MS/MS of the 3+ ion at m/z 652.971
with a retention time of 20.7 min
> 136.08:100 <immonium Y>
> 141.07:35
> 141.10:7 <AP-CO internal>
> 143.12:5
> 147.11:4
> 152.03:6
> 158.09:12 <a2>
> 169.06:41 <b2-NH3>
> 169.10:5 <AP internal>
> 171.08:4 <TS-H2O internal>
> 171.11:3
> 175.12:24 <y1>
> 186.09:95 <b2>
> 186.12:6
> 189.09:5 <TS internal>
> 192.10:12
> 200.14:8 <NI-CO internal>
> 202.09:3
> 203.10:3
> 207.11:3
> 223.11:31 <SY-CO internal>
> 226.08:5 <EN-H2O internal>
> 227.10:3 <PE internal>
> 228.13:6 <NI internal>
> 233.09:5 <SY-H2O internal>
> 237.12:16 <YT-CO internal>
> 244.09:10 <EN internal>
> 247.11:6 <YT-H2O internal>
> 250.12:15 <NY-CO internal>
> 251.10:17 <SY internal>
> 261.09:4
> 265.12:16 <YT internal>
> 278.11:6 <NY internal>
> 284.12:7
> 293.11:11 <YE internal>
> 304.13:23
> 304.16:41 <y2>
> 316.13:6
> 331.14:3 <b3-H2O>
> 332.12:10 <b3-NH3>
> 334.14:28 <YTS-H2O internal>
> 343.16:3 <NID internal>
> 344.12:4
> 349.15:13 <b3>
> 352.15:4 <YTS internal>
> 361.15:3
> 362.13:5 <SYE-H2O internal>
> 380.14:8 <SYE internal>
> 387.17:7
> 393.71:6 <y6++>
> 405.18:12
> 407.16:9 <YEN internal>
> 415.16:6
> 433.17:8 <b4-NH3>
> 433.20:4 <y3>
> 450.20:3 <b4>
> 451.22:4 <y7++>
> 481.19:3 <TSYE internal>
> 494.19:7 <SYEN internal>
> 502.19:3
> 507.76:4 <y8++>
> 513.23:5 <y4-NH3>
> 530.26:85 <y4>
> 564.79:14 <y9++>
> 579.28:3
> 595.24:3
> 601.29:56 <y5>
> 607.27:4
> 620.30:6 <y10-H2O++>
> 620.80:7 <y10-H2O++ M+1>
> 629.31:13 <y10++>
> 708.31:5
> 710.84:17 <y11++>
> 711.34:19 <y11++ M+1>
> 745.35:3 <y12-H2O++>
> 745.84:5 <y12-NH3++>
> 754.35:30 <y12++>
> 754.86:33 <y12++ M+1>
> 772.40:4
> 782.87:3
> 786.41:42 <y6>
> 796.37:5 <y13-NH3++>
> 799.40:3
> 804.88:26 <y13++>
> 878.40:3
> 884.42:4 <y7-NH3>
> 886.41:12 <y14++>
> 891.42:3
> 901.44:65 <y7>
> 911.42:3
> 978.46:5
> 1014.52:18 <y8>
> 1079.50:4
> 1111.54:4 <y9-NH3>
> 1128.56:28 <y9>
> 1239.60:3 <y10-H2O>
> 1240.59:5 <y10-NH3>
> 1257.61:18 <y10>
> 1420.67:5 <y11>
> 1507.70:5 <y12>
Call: ANYTSYENIDK(cam)APEER
Posterior probability: 0.90
Theoretical neutral mass: 1955.8861 Da | Backbone bonds with an ion: 14 of 15 | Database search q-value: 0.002 | Organism: Acetivibrio thermocellus | Measured neutral mass: 1955.891 Da

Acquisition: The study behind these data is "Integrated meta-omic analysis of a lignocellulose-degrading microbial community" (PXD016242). Sample details: organism: SEM1b microbial consortium (Ruminiclostridium thermocellum, Coprothermobacter proteolyticus, Methanothermobacter thermautotrophicus and others); material: cells from culture; medium: spruce cellulose medium; time: 23 h. The peptides come from proteins digested with trypsin. Run on Q Exactive, fragmented with HCD.